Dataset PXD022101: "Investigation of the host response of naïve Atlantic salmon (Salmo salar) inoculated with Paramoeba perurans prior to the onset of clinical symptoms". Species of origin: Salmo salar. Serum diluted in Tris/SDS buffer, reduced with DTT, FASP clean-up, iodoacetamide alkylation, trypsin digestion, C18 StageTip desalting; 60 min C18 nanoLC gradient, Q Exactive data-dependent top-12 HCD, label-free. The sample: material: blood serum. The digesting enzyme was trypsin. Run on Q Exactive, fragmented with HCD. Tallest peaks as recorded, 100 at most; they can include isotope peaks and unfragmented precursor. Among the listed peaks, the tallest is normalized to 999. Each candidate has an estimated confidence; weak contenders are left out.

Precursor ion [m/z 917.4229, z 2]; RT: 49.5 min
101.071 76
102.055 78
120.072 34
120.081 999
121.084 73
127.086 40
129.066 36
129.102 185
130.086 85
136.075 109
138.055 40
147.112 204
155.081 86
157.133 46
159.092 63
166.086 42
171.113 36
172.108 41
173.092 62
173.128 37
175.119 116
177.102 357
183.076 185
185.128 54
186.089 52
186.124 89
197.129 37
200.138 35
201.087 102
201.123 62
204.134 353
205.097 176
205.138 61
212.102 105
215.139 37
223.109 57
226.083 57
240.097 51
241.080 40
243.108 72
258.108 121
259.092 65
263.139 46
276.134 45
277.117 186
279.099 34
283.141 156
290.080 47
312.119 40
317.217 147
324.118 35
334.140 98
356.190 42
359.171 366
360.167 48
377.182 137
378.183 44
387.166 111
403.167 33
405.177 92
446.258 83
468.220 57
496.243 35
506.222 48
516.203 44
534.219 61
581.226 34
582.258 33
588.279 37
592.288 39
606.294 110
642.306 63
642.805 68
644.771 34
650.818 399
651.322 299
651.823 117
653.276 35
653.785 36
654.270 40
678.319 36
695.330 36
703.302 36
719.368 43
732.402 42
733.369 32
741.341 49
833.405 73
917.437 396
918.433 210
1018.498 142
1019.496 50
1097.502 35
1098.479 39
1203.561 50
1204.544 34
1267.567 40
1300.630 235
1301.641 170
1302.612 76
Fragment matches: y1 +K 147.11; y2 +G 204.13; y3 +L 317.22; y4 +E 446.26; y5 +C(cam) 606.29; y6 +L 719.37; y9 +GQN 1018.50; y12 +PGQ 1300.63; y12++ 650.82; b2 +EA 201.09; b3 +G 258.11; b4 +F 405.18; b5 +E 534.22; y1-H2O 129.10; y1-NH3 130.09; y2-H2O 186.12; y5-H2O 588.28; y12-NH3++ 642.31; b2-H2O 183.08; b3-H2O 240.10; b4-H2O 387.17; b5-H2O 516.20; a1 102.06; a2 173.09; a4 377.18; a5 506.22; internal PG-CO 127.09; internal AG 129.07; internal PG 155.08; internal LG 171.11; internal GF-CO 177.10; internal GQ 186.09; internal GF 205.10; internal QN 243.11; internal AGF 276.13; internal FE 277.12; internal PGQ 283.14; internal C(cam)E 290.08; internal GFE 334.14; internal QNL 356.19; internal LC(cam)E 403.17; internal PGQGQ 468.22; internal PGQGQN 582.26; imm(Q) 101.07; imm(F) 120.08; imm(F) 13C 121.08; y2 13C 205.14; a4 13C 378.18; y12-NH3++ 13C 642.81; y12++ 13C 651.32; y12++ 13C2 651.82; y9 13C 1019.50; y12 13C 1301.64
Top hit: EAGFEPGQGQNLC(cam)ELGK
Match confidence: confident
Mods: carbamidomethylation on C13
Calculated monoisotopic mass: 1832.8363 Da
Mass error: -2.8 ppm
Explained intensity: 69%
Backbone bonds with an ion: 11 of 16
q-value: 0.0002
Protein match: Inhibin beta B chain (LOC106566127, A0A1S3LER5)
Location: 239-255
Precursor neutral mass: 1832.831 Da